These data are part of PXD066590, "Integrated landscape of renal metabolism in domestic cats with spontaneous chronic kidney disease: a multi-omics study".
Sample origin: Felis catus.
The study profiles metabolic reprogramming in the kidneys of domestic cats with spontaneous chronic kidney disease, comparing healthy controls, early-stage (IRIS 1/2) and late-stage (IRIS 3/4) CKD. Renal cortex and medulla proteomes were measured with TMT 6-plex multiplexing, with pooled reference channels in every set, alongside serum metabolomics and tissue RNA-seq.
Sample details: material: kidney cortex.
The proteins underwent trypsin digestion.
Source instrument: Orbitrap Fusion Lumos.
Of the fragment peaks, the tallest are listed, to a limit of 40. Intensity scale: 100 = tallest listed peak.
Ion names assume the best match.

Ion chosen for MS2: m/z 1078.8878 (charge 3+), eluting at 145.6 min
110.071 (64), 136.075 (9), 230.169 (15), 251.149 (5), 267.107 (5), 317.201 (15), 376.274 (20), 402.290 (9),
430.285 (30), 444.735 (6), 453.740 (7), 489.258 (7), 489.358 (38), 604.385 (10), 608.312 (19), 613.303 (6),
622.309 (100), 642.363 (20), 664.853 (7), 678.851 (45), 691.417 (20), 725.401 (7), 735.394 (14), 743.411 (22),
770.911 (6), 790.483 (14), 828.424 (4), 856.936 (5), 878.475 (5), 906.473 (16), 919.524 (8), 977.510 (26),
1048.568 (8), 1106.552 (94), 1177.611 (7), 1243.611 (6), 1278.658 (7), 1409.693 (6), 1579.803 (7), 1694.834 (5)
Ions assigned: 110.071 = imm H, 136.075 = imm Y, 230.169 = tag ion, 251.149 = int(HL), 267.107 = int(EH), 317.201 = b1, 376.274 = y1, 402.290 = a2, 430.285 = b2, 489.358 = y2, 604.385 = y3, 613.303 = b9-H2O^2, 622.309 = b9^2, 642.363 = b4, 678.851 = b10^2, 691.417 = y4, 725.401 = b5-H2O, 735.394 = b11^2, 743.411 = b5, 770.911 = b12^2, 790.483 = y5, 828.424 = b13^2, 856.936 = b14^2, 878.475 = a6, 906.473 = b6, 919.524 = y6, 977.510 = b7, 1048.568 = y7, 1106.552 = b8, 1177.611 = y8, 1243.611 = b9, 1278.658 = y9, 1409.693 = y10, 1579.803 = y12, 1694.834 = y13
Peptide call: [TMT6plex]-SIPDTYAEHLIAN[Deamidated]GLMTEEEVSDIK[TMT6plex]
Match confidence: confident, 99%
PTMs: a TMT 6/10/11-plex tag on the N-terminus, deamidation on N13 and a TMT 6/10/11-plex tag on K25
Monoisotopic mass: 3233.6419 Da
Error: -0.1 ppm
Bonds covered: 23 of 24
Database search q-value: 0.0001
Protein's organism: Felis catus
Precursor neutral mass: 3233.642 Da